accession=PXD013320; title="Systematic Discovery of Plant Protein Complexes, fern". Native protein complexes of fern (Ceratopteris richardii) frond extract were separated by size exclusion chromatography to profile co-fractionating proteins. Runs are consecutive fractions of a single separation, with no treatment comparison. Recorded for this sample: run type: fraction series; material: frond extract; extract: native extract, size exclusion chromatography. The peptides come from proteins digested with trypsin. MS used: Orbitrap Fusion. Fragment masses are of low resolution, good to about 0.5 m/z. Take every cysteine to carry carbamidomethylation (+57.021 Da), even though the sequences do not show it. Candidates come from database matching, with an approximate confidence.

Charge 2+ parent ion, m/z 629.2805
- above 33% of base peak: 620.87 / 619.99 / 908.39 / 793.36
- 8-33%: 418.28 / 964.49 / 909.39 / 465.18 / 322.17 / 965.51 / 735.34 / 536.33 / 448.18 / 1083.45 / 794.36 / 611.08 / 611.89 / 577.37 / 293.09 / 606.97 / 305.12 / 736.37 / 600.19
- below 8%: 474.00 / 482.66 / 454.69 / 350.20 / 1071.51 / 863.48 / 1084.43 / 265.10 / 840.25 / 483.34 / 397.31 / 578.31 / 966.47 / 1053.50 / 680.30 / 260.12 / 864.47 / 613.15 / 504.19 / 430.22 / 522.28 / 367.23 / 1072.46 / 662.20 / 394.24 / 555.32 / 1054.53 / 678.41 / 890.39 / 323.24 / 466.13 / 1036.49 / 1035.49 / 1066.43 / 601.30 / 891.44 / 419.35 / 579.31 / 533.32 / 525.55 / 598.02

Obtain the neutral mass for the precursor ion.
1256.546 Da, the result of (m/z minus 1.00728) times 2.

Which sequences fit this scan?
1. WYDYPDKDR - firm

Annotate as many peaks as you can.
a2: 322.17
b2: 350.20
y6²⁺: 397.31
y3: 418.28
y3 isotope: 419.35
b3-NH3: 448.18
y7²⁺: 454.69
b3: 465.18
b3 isotope: 466.13
y4: 533.32
y8²⁺: 536.33
precursor-H2O²⁺: 619.99
y6: 793.36
y6 isotope: 794.36
b6: 840.25
y7-H2O: 890.39
y7: 908.39
y7 isotope: 909.39
y8-H2O: 1053.50
b8-NH3: 1066.43
y8: 1071.51
y8 isotope: 1072.46
b8: 1083.45
b8 isotope: 1084.43

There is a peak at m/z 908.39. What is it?
The peak at m/z 908.39 is the ion y7, which here means the last 7 residues (DYPDKDR), charge 1+.

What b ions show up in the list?
b2, b3, b6 and b8.

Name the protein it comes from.
Uncharacterized protein (KP509_22G020000, A0A8T2S437), residues 96 to 104 (other genes whose proteins hold it: 10).